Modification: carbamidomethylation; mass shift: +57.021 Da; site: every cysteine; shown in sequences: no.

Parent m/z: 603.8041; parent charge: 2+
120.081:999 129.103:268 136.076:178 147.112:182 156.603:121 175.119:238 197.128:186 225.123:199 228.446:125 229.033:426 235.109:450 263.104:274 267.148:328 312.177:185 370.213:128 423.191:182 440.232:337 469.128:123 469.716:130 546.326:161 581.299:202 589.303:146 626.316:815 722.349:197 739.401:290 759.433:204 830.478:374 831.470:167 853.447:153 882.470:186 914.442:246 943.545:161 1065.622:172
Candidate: [Gln->pyro-Glu]-QLENIWQHR
How sure: 99%
Chemical formula: C54H79N17O15 | Theoretical neutral mass: 1205.5942 Da | Error: -0.4 ppm | Share of listed intensity explained: 31% | Observed mass: 1205.594 Da | Order not fixed by the main ion series: Q1-L2
Interpreted peaks:
175.119,y1
197.128,a2
225.123,b2
312.177,y2
440.232,y3
581.299,b5
626.316,y4
739.401,y5
853.447,y6

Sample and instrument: Sampled organism(s): Homo sapiens. Conditions of this sample: material: frontal cortex; clinical group: Alzheimer's disease. Proteins were proteolysed with trypsin. Instrument: Orbitrap Eclipse, HCD.